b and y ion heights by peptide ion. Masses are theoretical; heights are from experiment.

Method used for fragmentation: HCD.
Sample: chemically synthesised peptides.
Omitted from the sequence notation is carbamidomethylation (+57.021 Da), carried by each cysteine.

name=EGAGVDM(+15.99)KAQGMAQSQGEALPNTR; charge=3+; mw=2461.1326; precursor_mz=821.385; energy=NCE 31
# MZ  height  label
175.119  70  y(1)
187.071  90  b(2)
244.135  30  y(4)²⁺
258.108  50  b(3)
276.167  30  y(2)
315.130  90  b(4)
390.210  40  y(3)
414.198  60  b(5)
487.262  999  y(4)
529.225  30  b(6)
600.346  240  y(5)
671.383  450  y(6)
739.324  30  b(15)²⁺
794.381  40  y(15)²⁺
800.426  160  y(7)
803.353  80  b(16)²⁺
804.356  80  b(8)
857.448  939  y(8)
875.393  30  b(9)
967.465  50  y(18)²⁺
985.506  280  y(9)
1003.451  40  b(10)
1072.538  500  y(10)
1191.513  30  b(12)
1200.597  110  y(11)
1262.550  30  b(13)
1271.634  80  y(12)
1459.696  30  y(14)
//

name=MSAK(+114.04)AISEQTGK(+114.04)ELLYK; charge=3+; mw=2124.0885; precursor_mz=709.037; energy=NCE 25
# MZ  height  label
147.113  420  y(1)
219.080  440  b(2)
290.117  70  b(3)
310.176  649  y(2)
423.260  270  y(3)
454.266  70  y(6)²⁺
466.729  60  b(8)²⁺
482.777  170  y(7)²⁺
530.758  110  b(9)²⁺
532.255  390  b(4)
533.301  310  y(8)²⁺
536.344  200  y(4)
581.282  140  b(10)²⁺
597.330  200  y(9)²⁺
603.292  270  b(5)
661.851  70  y(10)²⁺
705.367  779  y(11)²⁺
716.376  619  b(6)
730.862  60  b(12)²⁺
761.909  410  y(12)²⁺
795.383  100  b(13)²⁺
797.428  799  y(13)²⁺
803.408  170  b(7)
851.925  140  b(14)²⁺
907.525  140  y(6)
908.467  290  b(15)²⁺
918.497  599  y(14)²⁺
932.451  270  b(8)
954.015  839  y(15)²⁺
964.546  809  y(7)
989.999  130  b(16)²⁺
997.531  999  y(16)²⁺
1060.509  170  b(9)
1065.594  739  y(8)
1161.557  90  b(10)
1193.652  180  y(9)
1409.727  130  y(11)
//

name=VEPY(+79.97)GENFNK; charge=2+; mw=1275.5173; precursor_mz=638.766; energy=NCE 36
# MZ  height  label
147.113  200  y(1)
229.118  230  b(2)
261.156  190  y(2)
408.224  80  y(3)
522.267  100  y(4)
524.710  999  y(8)²⁺
708.331  190  y(6)
951.361  140  y(7)
1048.414  300  y(8)
1177.456  30  y(9)
//

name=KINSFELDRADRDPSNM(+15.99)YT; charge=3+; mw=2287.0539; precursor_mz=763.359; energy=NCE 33
# MZ  height  label
120.066  217  y(1)
242.186  348  b(2)
283.129  261  y(2)
356.229  87  b(3)
430.164  43  y(3)
645.328  130  b(11)²⁺
671.296  304  y(11)²⁺
719.372  43  b(6)
723.378  87  b(12)²⁺
728.292  391  y(6)
780.892  695  b(13)²⁺
785.352  130  y(13)²⁺
849.873  87  y(14)²⁺
923.407  87  y(15)²⁺
929.956  174  b(16)²⁺
947.483  43  b(8)
966.923  217  y(16)²⁺
999.420  130  y(8)
1003.473  87  b(17)²⁺
1023.945  999  y(17)²⁺
1080.487  478  y(18)²⁺
//

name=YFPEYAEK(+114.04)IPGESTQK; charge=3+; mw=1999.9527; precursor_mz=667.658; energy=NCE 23
# MZ  height  label
147.113  10  y(1)
311.139  190  b(2)
373.688  260  y(7)²⁺
430.230  10  y(8)²⁺
463.251  20  y(4)
571.761  10  b(8)²⁺
628.303  10  b(9)²⁺
649.315  40  y(6)
700.298  10  b(5)
732.870  30  y(12)²⁺
746.368  669  y(7)
771.335  20  b(6)
797.391  10  y(13)²⁺
845.918  999  y(14)²⁺
859.452  40  y(8)
900.377  30  b(7)
919.452  20  y(15)²⁺
1101.590  10  y(9)
1142.515  20  b(8)
1255.599  40  b(9)
1301.670  10  y(11)
//

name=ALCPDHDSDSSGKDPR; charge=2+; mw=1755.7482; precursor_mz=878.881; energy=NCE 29
# MZ  height  label
175.119  60  y(1)
272.172  999  y(2)
345.159  60  b(3)
600.766  30  y(11)²⁺
694.298  10  b(6)
706.805  130  y(13)²⁺
746.379  60  y(7)
786.821  100  y(14)²⁺
809.325  40  b(7)
948.438  50  y(9)
1011.384  40  b(9)
1063.465  40  y(10)
1200.524  60  y(11)
1412.604  90  y(13)
1485.591  310  b(14)
//

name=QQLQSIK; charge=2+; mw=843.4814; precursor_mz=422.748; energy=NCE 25
# MZ  height  label
147.113  909  y(1)
257.124  110  b(2)
260.197  260  y(2)
294.689  90  y(5)²⁺
347.229  969  y(3)
370.208  130  b(3)
475.287  779  y(4)
585.299  30  b(5)
588.372  999  y(5)
716.430  130  y(6)
//

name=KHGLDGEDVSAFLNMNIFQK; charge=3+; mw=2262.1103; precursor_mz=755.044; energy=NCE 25
# MZ  height  label
147.113  217  y(1)
266.161  43  b(2)
275.171  109  y(2)
422.240  391  y(3)
426.696  109  b(8)²⁺
447.729  43  y(7)²⁺
476.230  152  b(9)²⁺
504.271  130  y(8)²⁺
519.746  239  b(10)²⁺
535.324  87  y(4)
551.294  43  b(5)
555.265  586  b(11)²⁺
577.805  152  y(9)²⁺
613.324  22  y(10)²⁺
628.799  912  b(12)²⁺
649.367  282  y(5)
656.840  43  y(11)²⁺
685.341  608  b(13)²⁺
706.374  43  y(12)²⁺
737.358  87  b(7)
742.362  304  b(14)²⁺
780.407  304  y(6)
807.883  152  b(15)²⁺
852.385  87  b(8)
864.904  130  b(16)²⁺
894.450  999  y(7)
921.446  217  b(17)²⁺
951.453  195  b(9)
994.980  87  b(18)²⁺
1007.534  478  y(8)
1038.485  109  b(10)
1059.010  87  b(19)²⁺
1109.522  348  b(11)
1154.603  261  y(9)
1225.640  87  y(10)
1256.591  174  b(12)
1312.672  87  y(11)
1369.675  43  b(13)
//

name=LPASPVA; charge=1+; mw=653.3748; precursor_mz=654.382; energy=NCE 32
# MZ  height  label
189.123  80  y(2)
211.144  270  b(2)
282.181  200  b(3)
286.176  999  y(3)
369.213  579  b(4)
373.208  400  y(4)
466.266  140  b(5)
541.298  370  y(6)
565.334  200  b(6)
//